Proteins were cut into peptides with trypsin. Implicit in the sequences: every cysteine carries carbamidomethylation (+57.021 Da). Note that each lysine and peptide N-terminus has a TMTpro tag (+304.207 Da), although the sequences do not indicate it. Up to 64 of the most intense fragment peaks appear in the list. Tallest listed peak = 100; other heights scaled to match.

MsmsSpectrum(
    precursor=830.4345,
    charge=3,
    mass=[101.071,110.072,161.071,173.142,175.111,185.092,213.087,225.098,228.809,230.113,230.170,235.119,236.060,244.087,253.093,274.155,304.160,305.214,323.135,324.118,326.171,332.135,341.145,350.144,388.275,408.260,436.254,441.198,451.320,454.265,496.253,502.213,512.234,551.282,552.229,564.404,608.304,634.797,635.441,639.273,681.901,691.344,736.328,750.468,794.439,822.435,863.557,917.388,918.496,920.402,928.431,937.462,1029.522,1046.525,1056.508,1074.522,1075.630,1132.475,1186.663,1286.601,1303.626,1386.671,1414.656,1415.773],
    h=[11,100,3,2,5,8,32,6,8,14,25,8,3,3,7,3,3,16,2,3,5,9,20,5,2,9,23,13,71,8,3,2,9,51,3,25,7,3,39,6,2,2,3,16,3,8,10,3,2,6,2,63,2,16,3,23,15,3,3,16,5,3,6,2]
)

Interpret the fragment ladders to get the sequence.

From precursor m/z 830.4345 and charge 3+, the neutral mass comes to 2488.282 Da.

In the y series, reading runs from the C-terminus and begins at water plus a proton (19.018):
y1 451.320: +432.302 = K(+304.21)
y2 564.404: +113.084 = L/I
y3 635.441: +71.037 = A
y4 750.468: +115.027 = D
y5 863.557: +113.089 = L/I
y7 1075.630: +212.073 = possibly D + P
y? 1415.773: +340.143 = an unassigned stretch
Step from the last y ion to MH+: 1073.52 = an unassigned stretch

For the b series, read from the N-terminus and start from a proton (1.007):
b1 436.254: +435.247 = M with the terminal +304.21
b2 551.282: +115.028 = possibly D
b3 608.304: +57.022 = G
b5 822.435: +214.131 = possibly L/I + T
b6 937.462: +115.027 = D
b7 1074.522: +137.060 = H
b9 1286.601: +212.079 = possibly D + P
b10 1414.656: +128.055 = Q

Result: M(115.028 Da)G(214.131 Da)DH(212.079 Da)Q(212.073 Da)LDALK, incomplete where a mass is shown. L = Leu or Ile.

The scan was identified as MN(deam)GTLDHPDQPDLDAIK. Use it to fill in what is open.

115.028 = N(deam) (calculated 115.027)
214.131 = TL (calculated 214.132)
212.079 = PD (calculated 212.080)
212.073 = PD (calculated 212.080)
Its calculated mass is 2488.276 Da, and the precursor gives 2488.282.

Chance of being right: 99%
Fragment assignments: 451.320: y(1) | 564.404: y(2) | 635.441: y(3) | 750.468: y(4) | 863.557: y(5) | 1075.630: y(7) | 1415.773: y(10) | 436.254: b(1) | 551.282: b(2) | 608.304: b(3) | 822.435: b(5) | 937.462: b(6) | 1074.522: b(7) | 1286.601: b(9) | 1414.656: b(10) | 1186.663: y(8)-NH3 | 691.344: b(4)-H2O | 1056.508: b(7)-H2O | 634.797: b(9)-H2O++ | 408.260: a(1) | 794.439: a(5) | 1046.525: a(7) | 1386.671: a(10) | 185.092: PD-CO internal | 213.087: PD internal | 225.098: DH-CO internal | 235.119: HP internal | 253.093: DH internal | 326.171: PDL internal | 341.145: PDQ internal | 350.144: DHP internal | 441.198: PDLD internal | 512.234: PDLDA internal | 101.071: imm(Q) | 110.072: imm(H) | 305.214: cleaved tag